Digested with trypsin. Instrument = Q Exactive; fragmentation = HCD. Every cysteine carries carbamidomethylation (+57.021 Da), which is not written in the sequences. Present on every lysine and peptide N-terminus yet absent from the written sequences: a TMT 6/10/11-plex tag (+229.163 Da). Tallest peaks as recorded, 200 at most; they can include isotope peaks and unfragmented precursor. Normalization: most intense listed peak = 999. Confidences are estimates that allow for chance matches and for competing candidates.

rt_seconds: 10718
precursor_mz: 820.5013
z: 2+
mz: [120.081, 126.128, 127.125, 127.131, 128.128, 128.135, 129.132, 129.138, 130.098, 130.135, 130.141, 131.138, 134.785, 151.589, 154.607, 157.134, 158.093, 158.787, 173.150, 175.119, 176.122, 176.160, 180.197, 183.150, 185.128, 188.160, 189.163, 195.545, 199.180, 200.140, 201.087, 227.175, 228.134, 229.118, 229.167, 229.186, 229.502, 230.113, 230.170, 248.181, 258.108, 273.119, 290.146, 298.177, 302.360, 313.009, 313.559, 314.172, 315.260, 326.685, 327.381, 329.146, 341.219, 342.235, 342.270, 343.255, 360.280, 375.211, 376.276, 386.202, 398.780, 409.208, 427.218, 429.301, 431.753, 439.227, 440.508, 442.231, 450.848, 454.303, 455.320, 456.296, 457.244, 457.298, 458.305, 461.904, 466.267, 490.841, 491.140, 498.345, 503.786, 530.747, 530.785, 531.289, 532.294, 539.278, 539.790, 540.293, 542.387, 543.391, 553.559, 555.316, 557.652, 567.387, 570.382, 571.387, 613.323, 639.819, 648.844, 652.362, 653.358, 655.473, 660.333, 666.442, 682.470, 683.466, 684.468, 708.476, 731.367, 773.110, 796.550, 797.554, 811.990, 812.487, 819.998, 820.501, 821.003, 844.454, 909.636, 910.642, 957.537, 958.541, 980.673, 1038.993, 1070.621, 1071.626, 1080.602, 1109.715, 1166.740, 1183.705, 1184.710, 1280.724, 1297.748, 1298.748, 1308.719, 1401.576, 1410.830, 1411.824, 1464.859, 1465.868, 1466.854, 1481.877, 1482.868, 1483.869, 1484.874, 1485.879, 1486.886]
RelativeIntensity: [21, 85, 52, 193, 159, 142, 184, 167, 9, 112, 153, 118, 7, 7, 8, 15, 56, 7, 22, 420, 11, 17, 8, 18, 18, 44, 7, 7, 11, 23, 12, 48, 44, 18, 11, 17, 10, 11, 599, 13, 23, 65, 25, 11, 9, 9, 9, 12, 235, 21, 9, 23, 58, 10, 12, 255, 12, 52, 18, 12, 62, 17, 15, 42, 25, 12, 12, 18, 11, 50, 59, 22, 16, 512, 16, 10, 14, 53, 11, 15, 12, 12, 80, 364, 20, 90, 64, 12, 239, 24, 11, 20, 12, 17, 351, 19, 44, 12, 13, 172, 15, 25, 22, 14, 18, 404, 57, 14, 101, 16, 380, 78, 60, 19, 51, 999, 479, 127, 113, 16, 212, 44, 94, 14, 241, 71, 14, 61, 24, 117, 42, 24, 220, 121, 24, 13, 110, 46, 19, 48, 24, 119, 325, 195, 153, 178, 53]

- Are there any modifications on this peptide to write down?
  No modification to report.

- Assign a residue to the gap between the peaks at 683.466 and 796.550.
  That is a gap of 113.084, so it matches leucine or isoleucine (L/I) (residue mass 113.084).

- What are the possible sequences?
  LNIIIIAEGAIDR
Est. probability: 99%

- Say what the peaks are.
  175.119 y1, 290.146 y2, 531.289 y5, 660.333 y6, 731.367 y7, 844.454 y8, 957.537 y9, 1070.621 y10, 1183.705 y11, 1297.748 y12, 343.255 b1, 457.298 b2, 570.382 b3, 683.466 b4, 796.550 b5, 909.636 b6, 980.673 b7, 1109.715 b8, 1166.740 b9, 158.093 y1-NH3, 273.119 y2-NH3, 386.202 y3-NH3, 457.244 y4-NH3, 1280.724 y12-NH3, 666.442 b4-NH3, 315.260 a1, 429.301 a2, 542.387 a3, 655.473 a4, 811.990 precursor-NH3++, 820.501 precursor++, 157.134 internal IA-CO, 185.128 internal IA, 199.180 internal II-CO, 200.140 internal NI-CO, 201.087 internal AE, 227.175 internal II, 228.134 internal NI, 229.118 internal ID, 258.108 internal AEG, 314.172 internal IAE, 329.146 internal AEGA, 341.219 internal NII, 454.303 internal NIII, 230.170 whole tag, 126.128 reporter, 127.125 reporter, 127.131 reporter, 128.128 reporter, 128.135 reporter, 129.132 reporter, 129.138 reporter, 130.135 reporter, 130.141 reporter, 131.138 reporter, 176.122 y1 isotope, 458.305 b2 isotope, 532.294 y5 isotope, 543.391 a3 isotope, 571.387 b3 isotope, 684.468 b4 isotope, 797.554 b5 isotope, 812.487 precursor-NH3++ isotope, 821.003 precursor++ isotope, 910.642 b6 isotope, 958.541 y9 isotope, 1071.626 y10 isotope, 1184.710 y11 isotope, 1298.748 y12 isotope

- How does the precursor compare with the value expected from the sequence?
  The m/z should be 820.5008 in theory, so the error is +0.5 ppm.

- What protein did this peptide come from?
  ATP-dependent 6-phosphofructokinase, liver type (PFKL, P17858), residues 257 to 269.

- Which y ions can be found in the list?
  y1, y2, y5, y6, y7, y8, y9, y10, y11 and y12.